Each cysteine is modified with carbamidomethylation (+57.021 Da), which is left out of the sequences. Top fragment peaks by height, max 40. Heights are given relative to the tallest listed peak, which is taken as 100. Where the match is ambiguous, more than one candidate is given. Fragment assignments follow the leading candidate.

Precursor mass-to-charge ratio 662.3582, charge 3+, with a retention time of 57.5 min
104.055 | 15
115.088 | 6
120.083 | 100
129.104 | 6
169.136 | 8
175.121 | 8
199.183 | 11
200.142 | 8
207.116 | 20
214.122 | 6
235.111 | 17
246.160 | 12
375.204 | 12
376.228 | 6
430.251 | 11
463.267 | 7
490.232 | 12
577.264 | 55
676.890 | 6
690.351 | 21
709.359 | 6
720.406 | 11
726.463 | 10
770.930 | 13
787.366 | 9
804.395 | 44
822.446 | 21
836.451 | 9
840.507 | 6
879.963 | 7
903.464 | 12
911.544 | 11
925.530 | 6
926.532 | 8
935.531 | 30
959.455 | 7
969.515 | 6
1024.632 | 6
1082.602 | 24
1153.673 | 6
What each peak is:
F immonium	120.083
y1	175.121
a2	199.183
internal-VN	214.122
y2	246.160
y3	375.204
y4	490.232
y5	577.264
y6	690.351
y7-NH3	787.366
y7	804.395
b7	822.446
y8	903.464
b8	935.531
b9	1082.602
Putative peptide: ILTEHLDIFVNLSDEAR
Match confidence: high
Mods: none | Calculated mass: 1984.0266 Da | Explained intensity: 63% | Backbone bonds with an ion: 10 of 16 | Protein: DNA-directed RNA polymerase subunit alpha (rpoA, A0AAW9K5G6) | Protein's organism: Carnobacterium maltaromaticum | Measured neutral mass: 1984.053 Da | Order not fixed by the main ion series: I1-D7

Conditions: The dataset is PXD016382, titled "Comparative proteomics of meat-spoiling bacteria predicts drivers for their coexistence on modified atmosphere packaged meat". Experimental condition: material: bacterial cells; medium: meat simulation medium; time: exponential growth phase. The digesting enzyme was trypsin. Data were collected with HCD fragmentation on Q Exactive HF-X.